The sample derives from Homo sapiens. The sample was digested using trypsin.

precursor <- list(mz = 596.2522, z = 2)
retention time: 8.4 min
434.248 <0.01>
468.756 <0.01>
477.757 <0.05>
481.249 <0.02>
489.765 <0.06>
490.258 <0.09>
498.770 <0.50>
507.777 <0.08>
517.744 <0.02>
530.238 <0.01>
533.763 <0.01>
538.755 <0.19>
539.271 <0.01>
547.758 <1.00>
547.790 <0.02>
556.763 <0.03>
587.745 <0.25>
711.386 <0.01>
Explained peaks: precursor-NH3²⁺ (587.745)
ID: QRS(+79.97)IS(+79.97)ERR - tentative, 60%
Measured neutral mass: 1190.490 Da